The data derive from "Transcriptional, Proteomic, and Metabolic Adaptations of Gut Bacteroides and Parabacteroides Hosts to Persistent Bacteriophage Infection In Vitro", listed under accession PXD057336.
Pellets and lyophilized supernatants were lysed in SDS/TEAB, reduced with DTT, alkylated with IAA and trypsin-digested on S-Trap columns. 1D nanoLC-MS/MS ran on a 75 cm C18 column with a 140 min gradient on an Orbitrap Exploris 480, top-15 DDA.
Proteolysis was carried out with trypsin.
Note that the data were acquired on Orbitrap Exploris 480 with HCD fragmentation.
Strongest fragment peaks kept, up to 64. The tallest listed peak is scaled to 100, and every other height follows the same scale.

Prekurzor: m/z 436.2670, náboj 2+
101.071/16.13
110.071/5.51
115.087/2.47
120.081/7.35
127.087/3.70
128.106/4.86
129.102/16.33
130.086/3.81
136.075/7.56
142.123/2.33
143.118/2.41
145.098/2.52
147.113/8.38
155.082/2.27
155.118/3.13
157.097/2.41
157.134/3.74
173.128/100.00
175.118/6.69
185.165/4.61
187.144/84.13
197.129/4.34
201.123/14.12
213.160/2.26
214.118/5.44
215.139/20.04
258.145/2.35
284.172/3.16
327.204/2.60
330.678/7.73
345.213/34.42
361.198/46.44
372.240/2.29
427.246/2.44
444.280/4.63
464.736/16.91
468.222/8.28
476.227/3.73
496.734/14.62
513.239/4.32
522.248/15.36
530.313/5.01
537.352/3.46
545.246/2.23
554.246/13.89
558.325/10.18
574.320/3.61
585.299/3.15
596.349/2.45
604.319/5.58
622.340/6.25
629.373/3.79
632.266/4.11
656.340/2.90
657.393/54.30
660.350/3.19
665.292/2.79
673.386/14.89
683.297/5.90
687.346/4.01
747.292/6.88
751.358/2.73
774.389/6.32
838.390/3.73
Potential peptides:
  TIVNVPTK	very high
Modified residues: none | Elemental formula: C39H70N10O12 | Monoisotopic mass: 870.5175 Da | Intensity explained: 36% | Bonds covered: 5 of 7 | Order not shown by the fragments: T1-I2, P6-T7
Peak assignments: y(1)-H2O (129.102), y(1)-NH3 (130.086), y(1) (147.113), a(2) (187.144), b(2)-H2O (197.129), b(2) (215.139), y(3)-H2O (327.204), y(3) (345.213), y(4) (444.280), y(5) (558.325), y(6) (657.393)